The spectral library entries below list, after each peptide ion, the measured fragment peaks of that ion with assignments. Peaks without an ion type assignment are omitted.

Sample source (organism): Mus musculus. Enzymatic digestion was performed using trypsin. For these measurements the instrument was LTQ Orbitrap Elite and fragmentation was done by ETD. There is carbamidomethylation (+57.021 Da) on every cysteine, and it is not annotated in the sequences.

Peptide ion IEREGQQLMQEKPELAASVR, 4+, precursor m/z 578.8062
159.100	87	z1
345.201	38	z3
416.263	54	c3
487.276	29	z5
545.304	15	c4
600.360	43	z6
602.323	23	c5
606.331	34	z11 2+
671.851	27	z12 2+
672.350	31	z12 2+ M+1
680.341	46	c11 2+
728.381	41	z13 2+
729.395	44	z7
730.388	30	c6
792.421	16	z14 2+
792.914	45	c13 2+
856.450	16	z15 2+
856.948	21	z15 2+ M+1
857.435	51	c14 2+
913.972	22	c15 2+
914.479	30	c15 2+ M+1
949.489	52	c16 2+
949.987	87	c16 2+ M+1
954.548	41	z9
971.525	32	c8
985.010	33	c17 2+
985.517	63	c17 2+ M+1
1028.528	41	c18 2+
1078.057	63	c19 2+
1078.560	100	c19 2+ M+1
1102.559	34	c9
1212.655	15	z11+H
1359.683	15	c11
1360.692	18	c11 M+1
Assignment confidence: very strong

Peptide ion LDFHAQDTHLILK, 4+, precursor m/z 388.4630
131.094	10	z1
131.118	10	c1
147.113	8	y1
244.177	9	z2
246.144	24	c2
260.196	7	y2
301.156	3	c5 2+
354.730	12	z6 2+
357.261	25	z3
365.187	9	c6 2+
373.280	4	y3
393.212	26	c3
412.244	34	z7 2+
422.701	5	c7 2+
470.347	34	z4
473.222	7	c8 2+
476.271	19	z8 2+
486.362	3	y4
530.270	8	c4
541.753	37	c9 2+
580.320	37	z10 2+
598.296	28	c10 2+
601.310	20	c5
607.404	7	z5
653.854	28	z11 2+
708.449	5	z6
711.376	100	c12 2+
729.366	26	c6
823.476	13	z7
844.388	12	c7
945.446	6	c8
952.548	10	z8+H
1022.562	3	z9
1023.574	4	z9+H
1082.503	3	c9
1160.644	10	z10+H
1195.573	3	c10
1307.701	10	z11+H
1308.699	11	z11+H M+1
1421.748	5	c12
Assignment confidence: very strong

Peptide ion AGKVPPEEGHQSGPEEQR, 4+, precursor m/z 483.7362
146.093	21	c2
159.100	100	z1
274.185	71	c3
287.159	38	z2
416.200	40	z3
545.245	23	z4
574.293	25	c11 2+
617.809	56	c12 2+
619.266	25	z11 2+
694.850	39	c14 2+
696.397	30	c7
699.322	24	z6
759.378	26	c15 2+
830.372	33	z15 2+
830.871	40	z15 2+ M+1
882.464	26	c9
887.917	31	c17 2+
888.424	61	c17 2+ M+1
914.417	25	z8
Assignment confidence: very strong

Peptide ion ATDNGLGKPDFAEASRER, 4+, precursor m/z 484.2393
159.100	72	z1
288.142	60	z2
301.660	11	z5 2+
305.145	17	c3
366.181	71	z6 2+
401.700	33	z7 2+
444.242	14	z3
475.232	28	z8 2+
476.208	46	c5
532.282	11	z4+H
532.748	41	z9 2+
567.282	9	c11 2+
589.292	15	c6
602.306	18	z5
667.319	12	c13 2+
673.833	13	z12 2+
702.840	9	c14 2+
703.336	11	c14 2+ M+1
730.371	51	z13 2+
732.360	27	z6+H
746.358	17	c15 2+
802.392	14	z7
824.408	60	c16 2+
824.907	69	c16 2+ M+1
871.461	32	c9
873.415	17	z16 2+
888.927	100	c17 2+
986.492	31	c10
1065.498	14	z9+H
1133.556	18	c11
1134.554	24	c11 M+1
1204.587	45	c12
1290.640	29	z11+H
1333.636	10	c13
1460.737	16	z13+H
Assignment confidence: very strong